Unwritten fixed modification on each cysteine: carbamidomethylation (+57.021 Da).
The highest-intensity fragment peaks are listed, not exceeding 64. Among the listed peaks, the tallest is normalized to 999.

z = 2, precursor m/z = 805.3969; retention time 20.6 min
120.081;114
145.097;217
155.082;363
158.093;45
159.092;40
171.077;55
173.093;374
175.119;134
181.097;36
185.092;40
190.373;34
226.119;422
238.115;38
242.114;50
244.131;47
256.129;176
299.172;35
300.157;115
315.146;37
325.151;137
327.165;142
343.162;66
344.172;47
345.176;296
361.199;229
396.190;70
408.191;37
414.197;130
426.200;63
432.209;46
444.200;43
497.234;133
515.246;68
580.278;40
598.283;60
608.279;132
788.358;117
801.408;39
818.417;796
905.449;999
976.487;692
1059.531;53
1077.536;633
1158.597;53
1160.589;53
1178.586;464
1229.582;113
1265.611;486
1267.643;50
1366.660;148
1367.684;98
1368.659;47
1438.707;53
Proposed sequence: ATATSTTASPLRDGFGG
Match confidence: firm, 99%
Calculated mass: 1608.7744 Da; Precursor mass error: +3.0 ppm; Intensity explained: 76%; Bond coverage: 9 of 16; From protein: Prolyl hydroxylase EGLN2 (EGLN2, Q96KS0); Peptide ends: one end was not made by the enzyme
Fragment ions:
| m/z | ion |
|---|---|
| 608.28 | y6 |
| 818.42 | y8 |
| 905.45 | y9 |
| 976.49 | y10 |
| 1077.54 | y11 |
| 1178.59 | y12 |
| 1265.61 | y13 |
| 1366.66 | y14 |
| 173.09 | b2 |
| 244.13 | b3 |
| 345.18 | b4 |
| 432.21 | b5 |
| 1059.53 | y11-H2O |
| 155.08 | b2-H2O |
| 226.12 | b3-H2O |
| 327.17 | b4-H2O |
| 414.20 | b5-H2O |
| 515.25 | b6-H2O |
| 145.10 | a2 |
| 185.09 | int SP |
| 256.13 | int ASP |
| 120.08 | imm F |

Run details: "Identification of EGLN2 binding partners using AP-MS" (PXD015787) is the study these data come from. The sample was taken from Homo sapiens. Proteins were digested with trypsin. Mass spectrometer Q Exactive, fragmentation HCD.